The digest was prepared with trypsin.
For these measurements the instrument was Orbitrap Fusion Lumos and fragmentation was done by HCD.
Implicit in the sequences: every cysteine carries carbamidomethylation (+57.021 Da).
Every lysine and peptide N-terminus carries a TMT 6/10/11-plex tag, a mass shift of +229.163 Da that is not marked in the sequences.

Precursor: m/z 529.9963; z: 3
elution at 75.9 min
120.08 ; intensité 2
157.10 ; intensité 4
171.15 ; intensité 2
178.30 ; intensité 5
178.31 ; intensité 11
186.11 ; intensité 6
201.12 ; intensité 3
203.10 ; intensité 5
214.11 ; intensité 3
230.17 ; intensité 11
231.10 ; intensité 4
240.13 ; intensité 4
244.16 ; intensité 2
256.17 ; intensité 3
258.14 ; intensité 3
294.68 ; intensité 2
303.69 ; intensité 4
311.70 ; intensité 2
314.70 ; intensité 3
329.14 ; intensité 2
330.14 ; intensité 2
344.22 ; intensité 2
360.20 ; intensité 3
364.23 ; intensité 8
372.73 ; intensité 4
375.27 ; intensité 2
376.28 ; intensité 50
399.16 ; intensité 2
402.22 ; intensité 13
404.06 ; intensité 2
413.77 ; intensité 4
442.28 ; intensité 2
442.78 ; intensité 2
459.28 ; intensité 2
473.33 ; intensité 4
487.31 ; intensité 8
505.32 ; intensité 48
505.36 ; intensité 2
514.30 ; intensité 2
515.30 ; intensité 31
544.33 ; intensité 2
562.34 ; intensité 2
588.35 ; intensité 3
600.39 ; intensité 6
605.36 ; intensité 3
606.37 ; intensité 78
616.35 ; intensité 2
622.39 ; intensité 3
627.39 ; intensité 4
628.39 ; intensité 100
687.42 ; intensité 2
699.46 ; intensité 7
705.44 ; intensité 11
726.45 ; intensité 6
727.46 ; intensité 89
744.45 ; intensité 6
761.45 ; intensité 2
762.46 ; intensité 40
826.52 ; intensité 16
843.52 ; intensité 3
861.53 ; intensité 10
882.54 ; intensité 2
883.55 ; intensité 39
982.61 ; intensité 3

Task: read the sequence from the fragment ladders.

Precursor m/z 529.9963, charge 3+, neutral mass 1586.967 Da.

y ions, from the C-terminus, starting at water plus a proton (19.018):
y1 376.28: +357.26 = K(+229.16)
y2 505.32: +129.04 = E
y3 606.37: +101.05 = T
y4 705.44: +99.07 = V
y5 762.46: +57.02 = G
y6 861.53: +99.07 = V
Intact peptide (MH+) less the final y ion: 726.44 = residues not identified by this step

Stepping through the b ions from the N-terminus, beginning from a proton (1.007):
b2 402.22: +401.21 = a gap that may be D + G, after taking off the terminal +229.16 (this step gives no order)
b3 515.30: +113.08 = L/I
b4 628.39: +113.09 = L/I
b5 727.46: +99.07 = V
b6 826.52: +99.06 = V
b7 883.55: +57.03 = G
b8 982.61: +99.06 = V
From the end of the b ladder to the whole peptide (MH+, less water): 587.35 = residues not identified by this step

So far the sequence reads [gap 401.21]LLVVGVTEK, with masses in place of the unread parts. L is written for L/I.

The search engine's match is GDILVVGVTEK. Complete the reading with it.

401.21: [TMT6plex]-GD, 401.211 by calculation
Its calculated mass is 1586.965 Da, and the precursor gives 1586.967.

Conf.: 99%
Ions assigned:
int VG 157.10
int VT 201.12
int TE-CO 203.10
whole tag 230.17
int TE 231.10
int GVT-H2O 240.13
y(2)-H2O++ 244.16
int VVG 256.17
int GVT 258.14
y(3)-H2O++ 294.68
y(3)++ 303.69
y(4)-H2O++ 344.22
y(5)-H2O++ 372.73
y(1)+ 376.28
b(2)+ 402.22
a(3)+ 487.31
y(2)+ 505.32
b(3)+ 515.30
y(3)-H2O+ 588.35
a(4)+ 600.39
y(3)+ 606.37
b(4)+ 628.39
y(4)-H2O+ 687.42
a(5)+ 699.46
y(4)+ 705.44
b(5)+ 727.46
y(5)-H2O+ 744.45
y(5)+ 762.46
b(6)+ 826.52
y(6)-H2O+ 843.52
y(6)+ 861.53
b(7)+ 883.55
b(8)+ 982.61